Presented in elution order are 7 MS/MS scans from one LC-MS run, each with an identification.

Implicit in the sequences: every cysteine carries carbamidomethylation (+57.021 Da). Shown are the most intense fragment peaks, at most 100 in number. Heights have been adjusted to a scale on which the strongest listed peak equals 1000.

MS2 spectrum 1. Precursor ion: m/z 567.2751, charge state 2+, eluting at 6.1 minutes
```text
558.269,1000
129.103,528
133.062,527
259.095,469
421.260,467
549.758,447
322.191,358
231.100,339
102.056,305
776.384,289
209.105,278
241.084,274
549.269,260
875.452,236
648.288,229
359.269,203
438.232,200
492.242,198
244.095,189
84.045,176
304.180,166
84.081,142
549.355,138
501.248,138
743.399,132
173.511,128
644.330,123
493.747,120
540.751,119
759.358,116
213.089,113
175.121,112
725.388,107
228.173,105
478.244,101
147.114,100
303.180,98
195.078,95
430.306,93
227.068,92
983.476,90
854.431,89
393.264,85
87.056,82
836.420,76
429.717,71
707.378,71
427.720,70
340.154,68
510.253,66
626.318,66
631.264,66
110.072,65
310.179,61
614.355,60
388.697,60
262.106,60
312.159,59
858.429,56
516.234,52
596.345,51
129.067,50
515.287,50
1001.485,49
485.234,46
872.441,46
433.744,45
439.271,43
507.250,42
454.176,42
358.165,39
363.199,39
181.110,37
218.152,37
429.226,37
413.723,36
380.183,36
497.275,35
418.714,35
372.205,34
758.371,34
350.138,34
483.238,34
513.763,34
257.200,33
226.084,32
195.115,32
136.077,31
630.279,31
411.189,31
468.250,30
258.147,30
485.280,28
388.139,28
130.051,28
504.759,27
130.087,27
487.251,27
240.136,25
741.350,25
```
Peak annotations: 133.06 (y1); 262.11 (y2); 648.29 (y5); 776.38 (y6); 388.70 (y6(2+)); 875.45 (y7); 438.23 (y7(2+)); 259.10 (b2); 358.17 (b3); 614.36 (b5); 743.40 (b6); 372.21 (b6(2+)); 872.44 (b7); 1001.49 (b8); 501.25 (b8(2+)); 244.10 (y2-18); 630.28 (y5-18); 631.26 (y5-17); 758.37 (y6-18); 759.36 (y6-17); 380.18 (y6-17(2+)); 858.43 (y7-17); 429.23 (y7-18(2+)); 429.72 (y7-17(2+)); 493.75 (y8-18(2+)); 241.08 (b2-18); 340.15 (b3-18); 468.25 (b4-18); 596.35 (b5-18); 725.39 (b6-18); 363.20 (b6-18(2+)); 854.43 (b7-18); 427.72 (b7-18(2+)); 983.48 (b8-18); 492.24 (b8-18(2+)); 102.06 (a1); 231.10 (a2); 558.27 (precursor-18(2+)); 228.17 (internal-VK); 240.14 (internal-KE-18); 257.20 (internal-KK); 258.15 (internal-KE); 388.14 (internal-EEE); 515.29 (internal-KKEE); 516.23 (internal-KEEE); 84.05 (Imm-E-18); 84.08 (Imm-K-17); 87.06 (Imm-N)
Best match: EEVKKEEEN
Estimated probability: 99%
Mods: none
Error: +9.6 ppm
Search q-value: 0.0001
Species: Saccharomyces cerevisiae

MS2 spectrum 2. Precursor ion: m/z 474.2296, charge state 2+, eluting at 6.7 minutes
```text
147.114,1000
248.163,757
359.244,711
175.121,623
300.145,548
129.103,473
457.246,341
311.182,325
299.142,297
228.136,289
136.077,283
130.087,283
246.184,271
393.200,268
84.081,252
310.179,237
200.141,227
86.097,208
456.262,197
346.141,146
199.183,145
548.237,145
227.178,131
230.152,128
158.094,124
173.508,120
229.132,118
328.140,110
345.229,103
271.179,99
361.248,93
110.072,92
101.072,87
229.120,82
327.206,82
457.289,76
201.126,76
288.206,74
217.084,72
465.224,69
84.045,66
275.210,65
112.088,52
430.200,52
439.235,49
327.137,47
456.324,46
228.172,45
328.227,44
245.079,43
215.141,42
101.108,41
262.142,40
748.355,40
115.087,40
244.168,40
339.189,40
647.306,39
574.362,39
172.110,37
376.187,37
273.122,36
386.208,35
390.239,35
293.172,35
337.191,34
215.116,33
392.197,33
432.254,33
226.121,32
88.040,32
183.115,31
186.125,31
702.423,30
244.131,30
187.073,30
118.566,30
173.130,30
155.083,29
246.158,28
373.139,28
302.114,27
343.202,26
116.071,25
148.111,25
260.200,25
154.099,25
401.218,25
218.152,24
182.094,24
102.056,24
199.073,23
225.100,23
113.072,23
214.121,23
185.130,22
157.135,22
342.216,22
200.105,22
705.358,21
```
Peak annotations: 147.11 (y1); 262.14 (y2); 376.19 (y3); 548.24 (y5); 647.31 (y6); 748.36 (y7); 200.11 (b2); 457.25 (b5); 129.10 (y1-18); 130.09 (y1-17); 244.13 (y2-18); 182.09 (b2-18); 439.24 (b5-18); 101.07 (a1); 172.11 (a2); 465.22 (precursor-18(2+)); 84.05 (Imm-Q-17); 84.08 (Imm-K-17); 88.04 (Imm-D); 101.11 (Imm-K)
Best match: QATVGDNDK
Estimated probability: 99%
Mods: none
Error: +9.6 ppm
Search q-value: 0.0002
Species: Saccharomyces cerevisiae

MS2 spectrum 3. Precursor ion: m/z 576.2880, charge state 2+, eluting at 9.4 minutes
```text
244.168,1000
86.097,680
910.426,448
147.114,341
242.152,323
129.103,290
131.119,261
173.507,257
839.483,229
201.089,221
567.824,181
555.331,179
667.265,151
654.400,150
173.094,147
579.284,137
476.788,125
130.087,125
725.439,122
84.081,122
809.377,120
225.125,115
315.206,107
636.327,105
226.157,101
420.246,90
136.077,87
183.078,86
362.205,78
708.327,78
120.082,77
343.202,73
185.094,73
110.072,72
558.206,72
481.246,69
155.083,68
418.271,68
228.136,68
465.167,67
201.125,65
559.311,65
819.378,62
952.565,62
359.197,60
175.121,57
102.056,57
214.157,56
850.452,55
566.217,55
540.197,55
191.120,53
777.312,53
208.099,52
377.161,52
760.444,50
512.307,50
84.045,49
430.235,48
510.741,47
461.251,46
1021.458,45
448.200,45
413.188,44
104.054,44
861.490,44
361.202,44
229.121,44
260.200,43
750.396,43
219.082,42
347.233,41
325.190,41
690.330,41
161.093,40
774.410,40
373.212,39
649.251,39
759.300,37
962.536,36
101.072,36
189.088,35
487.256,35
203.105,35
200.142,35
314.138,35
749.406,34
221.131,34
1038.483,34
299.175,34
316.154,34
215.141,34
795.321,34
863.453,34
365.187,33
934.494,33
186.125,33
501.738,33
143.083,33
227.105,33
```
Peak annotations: 147.11 (y1); 244.17 (y2); 359.20 (y3); 579.28 (y5); 708.33 (y6); 809.38 (y7); 910.43 (y8); 1038.48 (y9); 242.15 (b2); 343.20 (b3); 129.10 (y1-18); 130.09 (y1-17); 226.16 (y2-18); 1021.46 (y9-17); 510.74 (y9-18(2+)); 225.13 (b2-17); 325.19 (b3-18); 214.16 (a2); 315.21 (a3); 185.09 (internal-TT-18); 203.11 (internal-TT); 465.17 (internal-EGYD); 84.05 (Imm-E-18); 84.08 (Imm-K-17); 86.10 (Imm-L/I); 101.07 (Imm-Q); 102.06 (Imm-E); 136.08 (Imm-Y)
Best match: IQTTEGYDPK
Estimated probability: 99%
Mods: none
Error: +9.4 ppm
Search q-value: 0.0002
Species: Saccharomyces cerevisiae

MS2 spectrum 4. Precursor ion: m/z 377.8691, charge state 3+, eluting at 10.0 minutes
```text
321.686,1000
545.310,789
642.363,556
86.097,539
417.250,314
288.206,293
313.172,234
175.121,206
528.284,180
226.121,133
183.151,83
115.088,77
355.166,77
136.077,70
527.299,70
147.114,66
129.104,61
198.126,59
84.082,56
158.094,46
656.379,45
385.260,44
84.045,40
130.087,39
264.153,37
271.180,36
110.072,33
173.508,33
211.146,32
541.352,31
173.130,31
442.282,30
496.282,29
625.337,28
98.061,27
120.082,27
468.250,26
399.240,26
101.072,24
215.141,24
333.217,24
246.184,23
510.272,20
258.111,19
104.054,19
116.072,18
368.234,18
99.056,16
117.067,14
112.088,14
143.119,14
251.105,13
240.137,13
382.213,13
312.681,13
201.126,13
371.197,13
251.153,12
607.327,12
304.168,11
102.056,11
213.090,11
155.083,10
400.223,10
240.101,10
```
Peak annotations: 175.12 (y1); 288.21 (y2); 385.26 (y3); 442.28 (y4); 158.09 (y1-17); 271.18 (y2-17); 368.23 (y3-17); 240.14 (b2-18); 102.06 (a1); 84.05 (Imm-E-18); 84.08 (Imm-K-17); 86.10 (Imm-L/I); 104.05 (Imm-M); 112.09 (Imm-R-17)
Best match: EKVDSMGPIR
Estimated probability: 90%
Mods: none
Error: +8.9 ppm
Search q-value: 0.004
Species: Saccharomyces cerevisiae

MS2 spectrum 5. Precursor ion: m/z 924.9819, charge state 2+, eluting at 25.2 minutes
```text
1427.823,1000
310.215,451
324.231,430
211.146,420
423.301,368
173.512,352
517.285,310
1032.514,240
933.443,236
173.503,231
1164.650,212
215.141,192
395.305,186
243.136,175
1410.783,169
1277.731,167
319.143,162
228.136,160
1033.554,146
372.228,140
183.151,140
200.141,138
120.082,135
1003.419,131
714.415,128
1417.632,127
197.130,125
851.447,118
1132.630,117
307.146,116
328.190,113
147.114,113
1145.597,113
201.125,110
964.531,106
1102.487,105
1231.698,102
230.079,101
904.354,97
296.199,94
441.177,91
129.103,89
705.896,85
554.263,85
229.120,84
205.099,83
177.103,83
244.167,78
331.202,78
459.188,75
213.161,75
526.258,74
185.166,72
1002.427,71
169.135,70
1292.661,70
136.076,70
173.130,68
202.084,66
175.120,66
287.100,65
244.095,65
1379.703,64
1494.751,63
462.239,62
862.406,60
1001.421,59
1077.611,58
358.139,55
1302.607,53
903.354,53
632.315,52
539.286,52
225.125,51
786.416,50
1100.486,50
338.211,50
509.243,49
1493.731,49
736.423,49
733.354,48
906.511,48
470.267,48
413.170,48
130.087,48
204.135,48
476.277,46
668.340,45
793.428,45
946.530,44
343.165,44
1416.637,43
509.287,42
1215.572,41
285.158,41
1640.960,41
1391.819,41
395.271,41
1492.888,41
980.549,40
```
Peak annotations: 147.11 (y1); 307.15 (y2); 517.29 (y4); 632.32 (y5); 733.35 (y6); 862.41 (y7); 933.44 (y8); 1032.51 (y9); 1145.60 (y10); 1292.66 (y11); 1379.70 (y12); 1493.73 (y13); 243.14 (b2); 470.27 (b4); 129.10 (y1-18); 130.09 (y1-17); 851.45 (y15-18(2+)); 225.13 (b2-18); 338.21 (b3-18); 539.29 (b5-18); 215.14 (a2); 462.24 (internal-INSF); 120.08 (Imm-F)
Best match: EIINSFIVAETDPICK
Estimated probability: 99%
Mods: only the fixed ones
Error: +8.3 ppm
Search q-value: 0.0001
Species: Saccharomyces cerevisiae

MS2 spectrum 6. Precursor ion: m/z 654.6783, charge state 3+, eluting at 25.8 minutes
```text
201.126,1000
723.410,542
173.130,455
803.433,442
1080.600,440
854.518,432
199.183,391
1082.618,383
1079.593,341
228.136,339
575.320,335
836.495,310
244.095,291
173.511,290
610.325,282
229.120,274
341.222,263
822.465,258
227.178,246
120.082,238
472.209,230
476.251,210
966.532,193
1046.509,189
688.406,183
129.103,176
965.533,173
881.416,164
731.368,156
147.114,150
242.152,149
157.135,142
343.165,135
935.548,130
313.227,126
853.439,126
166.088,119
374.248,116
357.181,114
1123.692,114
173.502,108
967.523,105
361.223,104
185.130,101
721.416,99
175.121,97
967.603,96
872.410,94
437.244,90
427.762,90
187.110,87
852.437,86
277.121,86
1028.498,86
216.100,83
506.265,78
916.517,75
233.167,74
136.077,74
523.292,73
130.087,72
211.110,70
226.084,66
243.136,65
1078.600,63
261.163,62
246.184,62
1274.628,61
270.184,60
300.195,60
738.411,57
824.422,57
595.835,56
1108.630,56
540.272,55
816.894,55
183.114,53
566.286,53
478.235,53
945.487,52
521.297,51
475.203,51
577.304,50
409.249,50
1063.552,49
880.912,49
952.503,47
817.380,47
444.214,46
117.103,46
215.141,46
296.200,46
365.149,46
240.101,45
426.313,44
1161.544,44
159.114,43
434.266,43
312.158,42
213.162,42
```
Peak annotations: 175.12 (y1); 361.22 (y3); 476.25 (y4); 575.32 (y5); 688.41 (y6); 803.43 (y7); 916.52 (y8); 229.12 (b2); 1046.51 (b10); 1274.63 (b12); 211.11 (b2-18); 1028.50 (b10-18); 201.13 (a2)
Best match: IDSDKLTDSAIDIVDSVR
Estimated probability: 90%
Mods: none
Error: +9.0 ppm
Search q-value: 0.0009
Species: Saccharomyces cerevisiae

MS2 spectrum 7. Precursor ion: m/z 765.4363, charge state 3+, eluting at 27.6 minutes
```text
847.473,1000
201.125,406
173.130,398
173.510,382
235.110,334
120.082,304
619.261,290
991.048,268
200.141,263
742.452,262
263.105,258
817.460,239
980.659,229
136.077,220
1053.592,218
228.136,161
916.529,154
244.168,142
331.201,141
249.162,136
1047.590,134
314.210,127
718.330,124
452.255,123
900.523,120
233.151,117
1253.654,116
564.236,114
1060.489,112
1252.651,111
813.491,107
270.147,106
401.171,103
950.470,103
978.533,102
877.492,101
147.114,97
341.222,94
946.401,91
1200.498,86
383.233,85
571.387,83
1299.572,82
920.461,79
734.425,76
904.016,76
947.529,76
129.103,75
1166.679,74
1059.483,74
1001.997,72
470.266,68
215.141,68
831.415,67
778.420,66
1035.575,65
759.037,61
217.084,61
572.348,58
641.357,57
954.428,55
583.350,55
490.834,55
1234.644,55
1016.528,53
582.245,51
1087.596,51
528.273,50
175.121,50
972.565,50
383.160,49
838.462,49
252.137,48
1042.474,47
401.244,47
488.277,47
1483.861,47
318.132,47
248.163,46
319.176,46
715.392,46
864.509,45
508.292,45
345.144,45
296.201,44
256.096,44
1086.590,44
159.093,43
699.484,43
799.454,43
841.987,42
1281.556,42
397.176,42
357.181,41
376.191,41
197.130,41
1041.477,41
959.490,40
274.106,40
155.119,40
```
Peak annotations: 175.12 (y1); 319.18 (y3); 817.46 (y8); 916.53 (y9); 1053.59 (y10); 1166.68 (y11); 734.43 (y14(2+)); 847.47 (y16(2+)); 904.02 (y17(2+)); 947.53 (y18(2+)); 991.05 (y19(2+)); 1047.59 (y20(2+)); 201.13 (b2); 314.21 (b3); 401.24 (b4); 488.28 (b5); 799.45 (y8-18); 1035.58 (y10-18); 838.46 (y16-18(2+)); 296.20 (b3-18); 383.23 (b4-18); 470.27 (b5-18); 583.35 (b6-18); 173.13 (a2); 318.13 (internal-EST); 341.22 (internal-IQV); 528.27 (internal-PESTL); 641.36 (internal-PESTLL)
Best match: SLLSSIPESTLLHVGTIQVSGR
Estimated probability: 99%
Mods: none
Error: +10.0 ppm
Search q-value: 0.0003
Species: Saccharomyces cerevisiae

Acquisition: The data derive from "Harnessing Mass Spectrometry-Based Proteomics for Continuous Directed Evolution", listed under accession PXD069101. Source species: Saccharomyces cerevisiae. Yeast OrthoRep populations carrying the Arabidopsis methionine synthases AtMS1 or AtMS2 were continuously evolved under rising selenomethionine in methionine-free medium. Label-free untargeted proteomics compared evolved with unevolved (starter) populations of each enzyme to assess target enzyme abundance and host methionine metabolic adaptation. Sample details: method: nano C18 LC, Orbitrap Fusion DDA, label-free. Cleaved with trypsin. Fragmentation was done with HCD.